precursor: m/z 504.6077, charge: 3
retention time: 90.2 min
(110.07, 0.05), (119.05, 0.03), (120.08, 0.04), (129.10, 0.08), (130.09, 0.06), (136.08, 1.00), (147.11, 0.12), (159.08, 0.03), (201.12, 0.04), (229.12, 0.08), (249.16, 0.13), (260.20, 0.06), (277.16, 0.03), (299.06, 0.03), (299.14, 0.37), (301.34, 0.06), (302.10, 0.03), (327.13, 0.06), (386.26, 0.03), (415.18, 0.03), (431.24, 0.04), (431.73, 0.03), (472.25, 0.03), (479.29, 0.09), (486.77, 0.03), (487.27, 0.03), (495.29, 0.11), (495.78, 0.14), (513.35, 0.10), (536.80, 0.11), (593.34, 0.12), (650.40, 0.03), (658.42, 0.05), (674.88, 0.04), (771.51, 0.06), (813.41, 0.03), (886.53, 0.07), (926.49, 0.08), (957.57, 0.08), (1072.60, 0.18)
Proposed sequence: YYIDADLLREIK [0.99]
PTMs: none | Calculated monoisotopic mass: 1510.8031 Da | Protein: Nuclear pore complex protein Nup54 (Nup54, Q8BTS4) | Location: 456-467 | Order not shown by the fragments: L8-E10
Ions assigned:
129.10	y1-18
130.09	y1-17
136.08	imm. Y
147.11	y1
201.12	int(ID-28)
229.12	int(ID)
249.16	int(YI-28)
260.20	y2
277.16	int(YI)
299.14	a2
302.10	int(DAD)
327.13	b2
386.26	y6^2
415.18	int(IDAD)
479.29	y8^2
536.80	y9^2
593.34	y10^2
658.42	y5
674.88	y11^2
771.51	y6
886.53	y7
957.57	y8
1072.60	y9

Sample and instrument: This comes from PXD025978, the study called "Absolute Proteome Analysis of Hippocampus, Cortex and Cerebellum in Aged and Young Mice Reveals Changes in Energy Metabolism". The sample was prepared from Mus musculus. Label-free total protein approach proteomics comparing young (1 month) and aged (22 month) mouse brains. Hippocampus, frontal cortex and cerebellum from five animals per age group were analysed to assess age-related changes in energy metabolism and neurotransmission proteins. Conditions of this sample: strain: C57BL/10J; extract: SDS lysate, MED FASP LysC and trypsin digest. The proteins underwent trypsin digestion. Spectra were acquired by HCD fragmentation; the instrument was Q Exactive HF.